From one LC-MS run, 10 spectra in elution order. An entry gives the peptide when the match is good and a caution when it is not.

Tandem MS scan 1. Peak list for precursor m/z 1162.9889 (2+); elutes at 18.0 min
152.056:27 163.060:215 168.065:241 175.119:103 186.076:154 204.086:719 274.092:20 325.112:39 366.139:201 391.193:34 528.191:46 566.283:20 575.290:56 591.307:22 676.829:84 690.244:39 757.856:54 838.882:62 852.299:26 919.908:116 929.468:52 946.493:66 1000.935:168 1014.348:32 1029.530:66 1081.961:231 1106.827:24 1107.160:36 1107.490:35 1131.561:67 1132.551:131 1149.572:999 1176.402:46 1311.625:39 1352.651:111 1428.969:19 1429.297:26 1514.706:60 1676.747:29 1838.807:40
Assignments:
| m/z | ion |
|---|---|
| 175.119 | y1 |
| 391.193 | y3 |
| 591.307 | y5 |
| 168.065 | HexNAc-2H2O oxonium |
| 186.076 | HexNAc-H2O oxonium |
| 204.086 | HexNAc oxonium |
| 366.139 | HexHexNAc oxonium |
| 528.191 | Hex2HexNAc oxonium |
| 575.290 | Y1²⁺ |
| 676.829 | Y2²⁺ |
| 757.856 | Y3²⁺ |
| 838.882 | Y4²⁺ |
| 919.908 | Y5²⁺ |
| 946.493 | Y0 |
| 1149.572 | Y1 |
| 1352.651 | Y2 |
| 1514.706 | Y3 |
| 1676.747 | Y4 |
| 1838.807 | Y5 |
ID: QN[Glycan:HexNAc2Hex6]LTVTDR
Confidence: probable

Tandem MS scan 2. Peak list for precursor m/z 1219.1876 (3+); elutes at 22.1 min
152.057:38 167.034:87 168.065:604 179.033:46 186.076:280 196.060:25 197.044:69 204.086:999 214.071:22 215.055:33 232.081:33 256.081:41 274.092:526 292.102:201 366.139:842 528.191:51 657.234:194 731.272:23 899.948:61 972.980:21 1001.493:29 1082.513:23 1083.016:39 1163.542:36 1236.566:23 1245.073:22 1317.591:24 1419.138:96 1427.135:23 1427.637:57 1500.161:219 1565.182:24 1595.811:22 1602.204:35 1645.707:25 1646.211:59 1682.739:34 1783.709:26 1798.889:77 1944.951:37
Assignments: none made
ID: unassigned

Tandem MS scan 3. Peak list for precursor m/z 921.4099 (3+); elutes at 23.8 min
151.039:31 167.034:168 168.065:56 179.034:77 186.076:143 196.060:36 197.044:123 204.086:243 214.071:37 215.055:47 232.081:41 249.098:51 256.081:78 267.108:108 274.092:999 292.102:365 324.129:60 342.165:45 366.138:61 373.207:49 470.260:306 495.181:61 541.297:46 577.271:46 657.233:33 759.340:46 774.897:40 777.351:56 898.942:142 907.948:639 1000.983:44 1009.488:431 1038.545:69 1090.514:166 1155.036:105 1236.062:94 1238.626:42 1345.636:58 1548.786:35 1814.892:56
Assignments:
| m/z | ion |
|---|---|
| 373.207 | y3 |
| 470.260 | y4 |
| 541.297 | y5 |
| 1038.545 | y10 |
| 1238.626 | y12 |
| 1548.786 | y16 |
| 774.897 | y16²⁺ |
| 267.108 | b2 |
| 324.129 | b3 |
| 577.271 | b6 |
| 777.351 | b8 |
| 1345.636 | b14 |
| 249.098 | b2-H2O |
| 759.340 | b8-H2O |
| 168.065 | HexNAc-2H2O oxonium |
| 186.076 | HexNAc-H2O oxonium |
| 204.086 | HexNAc oxonium |
| 274.092 | NeuAc-H2O oxonium |
| 292.102 | NeuAc oxonium |
| 366.138 | HexHexNAc oxonium |
| 657.233 | HexHexNAcNeuAc oxonium |
| 907.948 | Y0²⁺ |
| 1009.488 | Y1²⁺ |
| 1814.892 | Y0 |
ID: EHGPGVAEPEVAT[Glycan:O-HexNAc1Hex1NeuAc2]APPEK
Confidence: probable

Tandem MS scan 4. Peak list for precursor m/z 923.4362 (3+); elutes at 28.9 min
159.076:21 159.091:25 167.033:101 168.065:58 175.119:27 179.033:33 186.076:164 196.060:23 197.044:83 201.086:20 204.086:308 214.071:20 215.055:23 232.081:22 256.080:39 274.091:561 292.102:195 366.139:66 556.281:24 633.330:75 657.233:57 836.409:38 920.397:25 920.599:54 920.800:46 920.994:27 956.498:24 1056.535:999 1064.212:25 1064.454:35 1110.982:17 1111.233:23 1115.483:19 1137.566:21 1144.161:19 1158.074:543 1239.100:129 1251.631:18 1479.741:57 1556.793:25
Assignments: none made
ID: unknown

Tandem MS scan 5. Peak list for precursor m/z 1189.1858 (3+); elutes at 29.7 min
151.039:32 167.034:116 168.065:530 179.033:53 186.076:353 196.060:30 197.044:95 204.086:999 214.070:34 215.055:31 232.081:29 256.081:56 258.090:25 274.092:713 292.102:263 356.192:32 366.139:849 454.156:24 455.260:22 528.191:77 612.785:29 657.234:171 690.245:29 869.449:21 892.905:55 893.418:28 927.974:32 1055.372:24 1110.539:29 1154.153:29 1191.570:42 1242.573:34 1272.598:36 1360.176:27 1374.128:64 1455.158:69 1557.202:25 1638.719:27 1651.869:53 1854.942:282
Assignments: none made
ID: no reliable match

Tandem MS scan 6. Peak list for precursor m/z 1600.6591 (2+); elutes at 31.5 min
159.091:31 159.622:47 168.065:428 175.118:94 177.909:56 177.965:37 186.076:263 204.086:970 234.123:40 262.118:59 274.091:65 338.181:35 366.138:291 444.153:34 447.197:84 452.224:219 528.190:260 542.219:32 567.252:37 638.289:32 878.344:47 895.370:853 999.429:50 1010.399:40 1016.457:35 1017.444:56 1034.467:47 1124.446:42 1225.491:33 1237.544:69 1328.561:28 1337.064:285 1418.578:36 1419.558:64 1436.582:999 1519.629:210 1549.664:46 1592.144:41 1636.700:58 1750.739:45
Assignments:
| m/z | ion |
|---|---|
| 175.118 | y1 |
| 338.181 | y2 |
| 452.224 | y3 |
| 567.252 | y4 |
| 638.289 | y5 |
| 895.370 | y7 |
| 1010.399 | y8 |
| 1124.446 | y9 |
| 1225.491 | y10 |
| 1436.582 | y12 |
| 1549.664 | y13 |
| 1636.700 | y14 |
| 1750.739 | y15 |
| 262.118 | b2 |
| 447.197 | b4 |
| 1034.467 | b9 |
| 878.344 | y7-NH3 |
| 1418.578 | y12-H2O |
| 1419.558 | y12-NH3 |
| 1016.457 | b9-H2O |
| 1017.444 | b9-NH3 |
| 234.123 | a2 |
| 168.065 | HexNAc-2H2O oxonium |
| 186.076 | HexNAc-H2O oxonium |
| 204.086 | HexNAc oxonium |
| 366.138 | HexHexNAc oxonium |
| 528.190 | Hex2HexNAc oxonium |
| 1337.064 | Y1²⁺ |
| 1519.629 | Y3²⁺ |
| 444.153 | internal DPC[Carbamidomethyl]A |
| 542.219 | internal PNTND |
| 159.091 | imm W |
ID: NFNASWNSIPNTNDPC[Carbamidomethyl]ADNYR with an N-glycan of about 730 Da, composition not settled
Confidence: probable

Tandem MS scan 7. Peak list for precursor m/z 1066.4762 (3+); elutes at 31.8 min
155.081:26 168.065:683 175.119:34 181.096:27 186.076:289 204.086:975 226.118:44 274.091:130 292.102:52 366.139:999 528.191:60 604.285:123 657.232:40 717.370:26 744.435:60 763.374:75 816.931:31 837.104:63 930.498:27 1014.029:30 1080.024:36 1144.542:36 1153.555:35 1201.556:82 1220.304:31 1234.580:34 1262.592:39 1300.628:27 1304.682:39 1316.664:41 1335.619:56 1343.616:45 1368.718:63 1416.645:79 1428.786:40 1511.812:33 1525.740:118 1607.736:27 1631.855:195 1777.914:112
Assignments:
| m/z | ion |
|---|---|
| 175.119 | y1 |
| 744.435 | y6 |
| 930.498 | y8 |
| 168.065 | HexNAc-2H2O oxonium |
| 186.076 | HexNAc-H2O oxonium |
| 204.086 | HexNAc oxonium |
| 366.139 | HexHexNAc oxonium |
| 528.191 | Hex2HexNAc oxonium |
| 1080.024 | Y4²⁺ |
| 1428.786 | Y0 |
| 1631.855 | Y1 |
| 1777.914 | Y1+Fuc |
ID: LNASIADLQSQLR with an N-glycan of about 1769 Da, composition not settled
Confidence: probable

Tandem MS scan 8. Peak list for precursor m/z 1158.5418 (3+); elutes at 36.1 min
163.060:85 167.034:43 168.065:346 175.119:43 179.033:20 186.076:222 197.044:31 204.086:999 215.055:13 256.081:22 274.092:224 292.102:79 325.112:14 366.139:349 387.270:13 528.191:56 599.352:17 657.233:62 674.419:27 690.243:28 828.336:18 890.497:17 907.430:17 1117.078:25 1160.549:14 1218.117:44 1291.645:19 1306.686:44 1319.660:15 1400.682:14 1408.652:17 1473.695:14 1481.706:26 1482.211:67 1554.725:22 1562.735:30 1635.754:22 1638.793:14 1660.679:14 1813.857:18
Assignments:
| m/z | ion |
|---|---|
| 175.119 | y1 |
| 387.270 | y3 |
| 674.419 | y6 |
| 890.497 | y8 |
| 168.065 | HexNAc-2H2O oxonium |
| 186.076 | HexNAc-H2O oxonium |
| 204.086 | HexNAc oxonium |
| 366.139 | HexHexNAc oxonium |
| 528.191 | Hex2HexNAc oxonium |
| 1218.117 | Y1²⁺ |
| 1319.660 | Y2²⁺ |
| 1400.682 | Y3²⁺ |
| 1481.706 | Y4²⁺ |
| 1562.735 | Y5²⁺ |
| 1482.211 | Y4²⁺ isotope |
ID: LDAPTNLQFVNETDSTVLVR carrying about 1241 Da of N-glycan of unsettled composition
Confidence: probable

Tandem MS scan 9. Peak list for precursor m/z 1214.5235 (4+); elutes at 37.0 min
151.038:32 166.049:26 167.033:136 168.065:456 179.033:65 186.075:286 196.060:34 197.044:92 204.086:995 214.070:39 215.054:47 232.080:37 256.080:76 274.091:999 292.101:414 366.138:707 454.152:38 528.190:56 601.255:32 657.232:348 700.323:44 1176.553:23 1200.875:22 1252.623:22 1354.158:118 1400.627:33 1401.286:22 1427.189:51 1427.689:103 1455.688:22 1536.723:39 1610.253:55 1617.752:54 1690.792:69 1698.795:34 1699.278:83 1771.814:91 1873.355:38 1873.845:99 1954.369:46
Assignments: none made
ID: no peptide assigned

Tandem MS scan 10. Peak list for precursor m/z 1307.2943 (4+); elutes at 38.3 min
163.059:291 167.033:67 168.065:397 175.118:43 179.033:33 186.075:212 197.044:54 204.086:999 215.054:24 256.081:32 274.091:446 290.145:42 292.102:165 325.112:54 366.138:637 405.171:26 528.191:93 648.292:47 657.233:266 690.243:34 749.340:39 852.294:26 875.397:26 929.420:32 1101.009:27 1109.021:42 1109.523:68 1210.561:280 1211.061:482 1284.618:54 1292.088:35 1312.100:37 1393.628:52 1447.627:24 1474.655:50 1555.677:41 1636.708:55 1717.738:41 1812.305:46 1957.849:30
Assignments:
| m/z | ion |
|---|---|
| 175.118 | y1 |
| 290.145 | y2 |
| 405.171 | y3 |
| 648.292 | y6 |
| 749.340 | y7 |
| 168.065 | HexNAc-2H2O oxonium |
| 186.075 | HexNAc-H2O oxonium |
| 204.086 | HexNAc oxonium |
| 274.091 | NeuAc-H2O oxonium |
| 292.102 | NeuAc oxonium |
| 366.138 | HexHexNAc oxonium |
| 528.191 | Hex2HexNAc oxonium |
| 657.233 | HexHexNAcNeuAc oxonium |
| 1109.021 | Y0²⁺ |
| 1210.561 | Y1²⁺ |
| 1312.100 | Y2²⁺ |
| 1109.523 | Y0²⁺ isotope |
| 1211.061 | Y1²⁺ isotope |
ID: SLGSGGSVSQLFSNFTGSVDDR with an N-glycan of about 3009 Da, composition not settled
Confidence: probable

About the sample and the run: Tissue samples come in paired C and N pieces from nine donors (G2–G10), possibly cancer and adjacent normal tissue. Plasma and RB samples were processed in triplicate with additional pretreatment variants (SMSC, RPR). The peptides result from digestion with trypsin. Which fragmentation method? HCD.